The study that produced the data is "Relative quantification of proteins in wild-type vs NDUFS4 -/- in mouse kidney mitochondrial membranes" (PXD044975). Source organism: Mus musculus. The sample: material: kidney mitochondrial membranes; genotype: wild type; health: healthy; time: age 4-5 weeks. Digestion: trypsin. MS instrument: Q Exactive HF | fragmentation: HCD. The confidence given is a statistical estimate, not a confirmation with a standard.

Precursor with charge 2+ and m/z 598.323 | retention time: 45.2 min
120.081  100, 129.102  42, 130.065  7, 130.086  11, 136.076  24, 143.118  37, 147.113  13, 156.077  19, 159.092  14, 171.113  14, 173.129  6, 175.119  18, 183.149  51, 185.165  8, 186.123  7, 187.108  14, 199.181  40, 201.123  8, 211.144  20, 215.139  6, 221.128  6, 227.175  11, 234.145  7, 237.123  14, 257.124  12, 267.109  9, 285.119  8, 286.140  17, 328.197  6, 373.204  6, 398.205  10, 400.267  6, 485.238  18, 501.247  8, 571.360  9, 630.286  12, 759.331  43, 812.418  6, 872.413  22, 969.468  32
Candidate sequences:
  LLPLEEYYR | 0.99
Modifications: none
Molecular formula: C57H86N12O16
Calculated mass: 1194.6285 Da
Share of listed intensity explained: 32%
Protein match: EH domain-containing protein 3 (Ehd3, Q9QXY6)
Location: 33-41
Organism: Mus musculus
Stretches of unproven order: none
Matched peaks:
120.081  100 = unassigned, 129.102  42 = unassigned, 130.065  7 = unassigned, 130.086  11 = unassigned, 136.076  24 = immonium Y, 143.118  37 = unassigned, 147.113  13 = unassigned, 156.077  19 = unassigned, 159.092  14 = unassigned, 171.113  14 = unassigned, 173.129  6 = unassigned, 175.119  18 = y1+, 183.149  51 = unassigned, 185.165  8 = unassigned, 186.123  7 = unassigned, 187.108  14 = unassigned, 199.181  40 = a2+, 201.123  8 = unassigned, 211.144  20 = unassigned, 215.139  6 = unassigned, 221.128  6 = unassigned, 227.175  11 = b2+, 234.145  7 = unassigned, 237.123  14 = unassigned, 257.124  12 = unassigned, 267.109  9 = unassigned, 285.119  8 = unassigned, 286.140  17 = unassigned, 328.197  6 = unassigned, 373.204  6 = unassigned, 398.205  10 = unassigned, 400.267  6 = unassigned, 485.238  18 = y7++, 501.247  8 = y3+, 571.360  9 = unassigned, 630.286  12 = y4+, 759.331  43 = y5+, 812.418  6 = unassigned, 872.413  22 = y6+, 969.468  32 = y7+